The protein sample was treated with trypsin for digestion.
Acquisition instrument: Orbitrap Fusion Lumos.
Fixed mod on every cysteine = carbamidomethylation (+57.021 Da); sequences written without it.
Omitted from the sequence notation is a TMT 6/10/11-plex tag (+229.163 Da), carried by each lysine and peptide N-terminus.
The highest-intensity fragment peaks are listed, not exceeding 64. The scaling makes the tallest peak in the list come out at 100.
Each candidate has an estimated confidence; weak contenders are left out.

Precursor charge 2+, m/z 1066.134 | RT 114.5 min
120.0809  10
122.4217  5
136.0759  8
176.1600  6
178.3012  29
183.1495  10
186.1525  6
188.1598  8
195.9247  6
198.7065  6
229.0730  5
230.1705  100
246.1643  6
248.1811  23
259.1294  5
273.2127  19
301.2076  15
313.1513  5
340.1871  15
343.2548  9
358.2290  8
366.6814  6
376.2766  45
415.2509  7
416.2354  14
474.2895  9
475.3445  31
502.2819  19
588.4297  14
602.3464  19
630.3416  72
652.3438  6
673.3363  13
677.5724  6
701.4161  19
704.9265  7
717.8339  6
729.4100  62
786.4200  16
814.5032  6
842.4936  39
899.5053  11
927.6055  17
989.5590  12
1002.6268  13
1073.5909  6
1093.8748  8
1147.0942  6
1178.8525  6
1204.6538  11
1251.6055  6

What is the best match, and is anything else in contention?
AGGSQVIFTNPLEIVK
Estimated confidence: confident

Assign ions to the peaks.
120.0809: F immonium, 230.1705: tag ion, 273.2127: a1, 301.2076: b1, 313.1513: int TNP, 340.1871: int PLE, 358.2290: b2, 376.2766: y1, 415.2509: b3, 474.2895: a4, 475.3445: y2, 502.2819: b4, 588.4297: y3, 602.3464: a5, 630.3416: b5, 701.4161: a6, 729.4100: b6, 814.5032: a7, 842.4936: b7, 927.6055: y6, 989.5590: b8, 1073.5909: b9-NH3, 1204.6538: b10

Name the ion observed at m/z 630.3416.
It is b5 at m/z 630.3416: the first 5 residues (AGGSQ), charge 1+.

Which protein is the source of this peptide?
Electrogenic aspartate/glutamate antiporter SLC25A12, mitochondrial (Slc25a12, Q8BH59), residues 436 to 451; it is shared, with other genes numbering 1.

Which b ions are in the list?
b1, b2, b3, b4, b5, b6, b7, b8 and b10.